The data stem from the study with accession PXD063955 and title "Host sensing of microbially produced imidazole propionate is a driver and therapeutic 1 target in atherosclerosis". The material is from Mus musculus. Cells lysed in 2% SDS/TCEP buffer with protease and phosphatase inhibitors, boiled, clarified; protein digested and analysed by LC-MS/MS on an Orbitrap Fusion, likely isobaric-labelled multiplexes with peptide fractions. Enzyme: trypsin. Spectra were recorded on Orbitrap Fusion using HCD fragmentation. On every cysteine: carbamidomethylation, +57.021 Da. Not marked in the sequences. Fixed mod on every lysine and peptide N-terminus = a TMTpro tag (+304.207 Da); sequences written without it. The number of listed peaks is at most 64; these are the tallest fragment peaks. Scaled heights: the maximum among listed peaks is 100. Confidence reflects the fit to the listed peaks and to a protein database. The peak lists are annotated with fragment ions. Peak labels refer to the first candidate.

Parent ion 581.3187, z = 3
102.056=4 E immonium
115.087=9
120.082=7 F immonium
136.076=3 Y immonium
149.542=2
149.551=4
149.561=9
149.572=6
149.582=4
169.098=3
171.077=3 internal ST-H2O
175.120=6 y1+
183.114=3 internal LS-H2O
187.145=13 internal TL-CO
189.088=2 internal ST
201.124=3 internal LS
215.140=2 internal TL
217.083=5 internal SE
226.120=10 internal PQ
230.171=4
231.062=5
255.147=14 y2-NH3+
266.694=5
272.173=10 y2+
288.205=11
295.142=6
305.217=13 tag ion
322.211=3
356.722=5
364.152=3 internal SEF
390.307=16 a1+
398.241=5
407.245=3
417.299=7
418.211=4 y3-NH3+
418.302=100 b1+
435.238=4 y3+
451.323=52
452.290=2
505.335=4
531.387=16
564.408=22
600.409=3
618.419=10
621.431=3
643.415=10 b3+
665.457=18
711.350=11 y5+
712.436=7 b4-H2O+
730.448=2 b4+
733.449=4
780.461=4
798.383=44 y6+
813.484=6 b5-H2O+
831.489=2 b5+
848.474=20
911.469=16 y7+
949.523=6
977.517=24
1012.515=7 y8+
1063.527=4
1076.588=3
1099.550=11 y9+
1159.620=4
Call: IPQSTLSEFYPR (0.99)
Calculated mass: 1740.9371 Da | Error: -1.6 ppm | Matched intensity: 54% | Cleavages seen: 9 of 11 | Source protein: V-type proton ATPase subunit B, brain isoform (Atp6v1b2, P62814) | Observed mass: 1740.934 Da | Stretches of unproven order: P2-Q3, E8-F9